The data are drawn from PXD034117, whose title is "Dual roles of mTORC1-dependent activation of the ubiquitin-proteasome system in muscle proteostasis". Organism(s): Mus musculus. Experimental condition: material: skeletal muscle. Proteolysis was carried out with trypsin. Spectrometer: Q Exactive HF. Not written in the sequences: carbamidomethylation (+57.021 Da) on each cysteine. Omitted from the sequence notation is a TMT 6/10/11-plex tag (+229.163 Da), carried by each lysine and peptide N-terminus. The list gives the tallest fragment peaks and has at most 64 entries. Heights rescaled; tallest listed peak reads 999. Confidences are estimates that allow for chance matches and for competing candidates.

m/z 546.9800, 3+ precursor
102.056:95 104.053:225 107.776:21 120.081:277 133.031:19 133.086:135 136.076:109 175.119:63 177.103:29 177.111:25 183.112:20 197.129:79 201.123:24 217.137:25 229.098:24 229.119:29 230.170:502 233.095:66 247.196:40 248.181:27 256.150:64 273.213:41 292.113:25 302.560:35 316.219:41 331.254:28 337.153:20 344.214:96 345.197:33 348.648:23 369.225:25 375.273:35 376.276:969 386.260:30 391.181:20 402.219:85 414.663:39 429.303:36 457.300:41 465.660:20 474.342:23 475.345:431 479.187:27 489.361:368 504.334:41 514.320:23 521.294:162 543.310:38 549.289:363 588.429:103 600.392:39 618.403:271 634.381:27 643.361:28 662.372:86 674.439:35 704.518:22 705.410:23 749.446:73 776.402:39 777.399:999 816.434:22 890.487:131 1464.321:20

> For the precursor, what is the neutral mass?
1637.918 Da, where the mass equals 3 times (m/z − 1.00728).

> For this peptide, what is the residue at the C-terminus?
It is lysine (K).

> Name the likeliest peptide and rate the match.
DGFIDLMELK (near certain, 99%)

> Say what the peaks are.
ion	m/z
immonium E	102.056
immonium M	104.053
immonium F	120.081
internal ID-CO	201.123
internal ID	229.119
tag ion	230.170
b1+	345.197
y1+	376.276
b2+	402.219
y2+	489.361
a3+	521.294
b3+	549.289
y3-H2O+	600.392
y3+	618.403
a4+	634.381
b4+	662.372
y4+	749.446
b5+	777.399
b6+	890.487